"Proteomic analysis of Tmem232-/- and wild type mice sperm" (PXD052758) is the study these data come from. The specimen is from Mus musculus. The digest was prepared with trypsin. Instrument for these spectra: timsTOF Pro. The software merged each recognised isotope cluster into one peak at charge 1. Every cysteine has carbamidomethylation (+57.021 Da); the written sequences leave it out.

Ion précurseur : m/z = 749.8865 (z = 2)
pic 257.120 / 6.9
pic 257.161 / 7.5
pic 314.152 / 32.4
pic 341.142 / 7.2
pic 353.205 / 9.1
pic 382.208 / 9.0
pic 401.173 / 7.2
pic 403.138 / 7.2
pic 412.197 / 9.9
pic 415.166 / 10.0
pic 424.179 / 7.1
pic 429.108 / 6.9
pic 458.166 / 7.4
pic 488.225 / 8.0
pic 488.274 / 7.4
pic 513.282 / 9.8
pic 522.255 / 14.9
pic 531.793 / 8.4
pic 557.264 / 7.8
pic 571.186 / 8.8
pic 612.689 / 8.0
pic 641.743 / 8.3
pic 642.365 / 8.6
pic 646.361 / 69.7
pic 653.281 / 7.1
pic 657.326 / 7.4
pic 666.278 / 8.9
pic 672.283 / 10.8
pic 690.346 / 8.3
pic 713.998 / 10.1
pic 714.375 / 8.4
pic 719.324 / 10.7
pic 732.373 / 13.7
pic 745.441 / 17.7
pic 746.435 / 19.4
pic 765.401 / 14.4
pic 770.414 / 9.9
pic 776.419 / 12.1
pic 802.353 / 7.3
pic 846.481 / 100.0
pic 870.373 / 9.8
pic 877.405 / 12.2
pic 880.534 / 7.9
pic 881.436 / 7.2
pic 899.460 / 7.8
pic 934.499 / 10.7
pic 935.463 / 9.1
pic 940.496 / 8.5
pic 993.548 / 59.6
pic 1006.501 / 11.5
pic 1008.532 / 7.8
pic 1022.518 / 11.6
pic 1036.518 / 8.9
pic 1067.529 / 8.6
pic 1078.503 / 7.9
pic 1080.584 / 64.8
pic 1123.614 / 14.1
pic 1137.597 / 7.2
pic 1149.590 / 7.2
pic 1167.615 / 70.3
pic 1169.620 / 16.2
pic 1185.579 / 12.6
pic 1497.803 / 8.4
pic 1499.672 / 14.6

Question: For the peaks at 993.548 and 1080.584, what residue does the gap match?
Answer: Observed 87.036, residue mass 87.032, matched to serine (S).

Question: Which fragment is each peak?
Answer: 646.361 -> y5; 745.441 -> y6; 846.481 -> y7; 993.548 -> y8; 1080.584 -> y9; 1167.615 -> y10; 488.274 -> y8-H2O^2+; 531.793 -> y9-H2O^2+; 1149.590 -> y10-H2O; 314.152 -> b3-H2O

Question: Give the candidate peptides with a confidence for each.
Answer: MSLSSFTVNRPFL
Match probability: 0.99

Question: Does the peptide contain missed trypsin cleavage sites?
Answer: Zero missed sites.

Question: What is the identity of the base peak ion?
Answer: The peak at m/z 846.481 belongs to y7, i.e. the last 7 residues (TVNRPFL), charge 1+.

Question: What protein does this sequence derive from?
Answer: Alpha-2-antiplasmin (Serpinf2, Q61247), residues 404 to 416.

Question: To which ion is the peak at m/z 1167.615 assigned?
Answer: The ion observed at m/z 1167.615 is y10. It represents the last 10 residues (SSFTVNRPFL), charge 1+.